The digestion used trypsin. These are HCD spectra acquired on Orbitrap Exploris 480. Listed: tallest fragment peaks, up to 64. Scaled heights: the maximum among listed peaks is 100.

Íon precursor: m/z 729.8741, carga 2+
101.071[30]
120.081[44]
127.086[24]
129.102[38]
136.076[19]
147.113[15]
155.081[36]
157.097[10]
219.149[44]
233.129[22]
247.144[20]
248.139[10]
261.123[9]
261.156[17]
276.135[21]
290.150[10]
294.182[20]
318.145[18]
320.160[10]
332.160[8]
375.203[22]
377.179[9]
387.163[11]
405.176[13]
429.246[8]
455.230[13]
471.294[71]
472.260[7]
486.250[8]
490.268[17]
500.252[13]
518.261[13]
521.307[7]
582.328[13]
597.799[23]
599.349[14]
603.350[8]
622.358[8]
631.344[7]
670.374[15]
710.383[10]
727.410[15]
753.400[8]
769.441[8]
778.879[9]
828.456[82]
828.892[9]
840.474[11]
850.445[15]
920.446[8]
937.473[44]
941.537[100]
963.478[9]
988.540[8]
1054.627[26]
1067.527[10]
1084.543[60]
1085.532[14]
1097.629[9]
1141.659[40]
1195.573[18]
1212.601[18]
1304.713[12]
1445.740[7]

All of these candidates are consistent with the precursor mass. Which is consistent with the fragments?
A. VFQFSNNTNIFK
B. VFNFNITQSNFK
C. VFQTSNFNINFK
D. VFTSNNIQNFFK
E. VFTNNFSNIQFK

A, which is VFQFSNNTNIFK. Count of matched b and y ions: 10 for A, 4 for B, 7 for C, 4 for D and 4 for E.

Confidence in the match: confident
Peak assignments: 147.11: y1, 294.18: y2, 521.31: y4, 622.36: y5, 850.45: y7, 937.47: y8, 1084.54: y9, 1212.60: y10, 247.14: b2, 375.20: b3, 129.10: y1-H2O, 920.45: y8-NH3, 1195.57: y10-NH3, 597.80: y10-H2O^2+, 219.15: a2, 101.07: Imm-Q, 120.08: Imm-F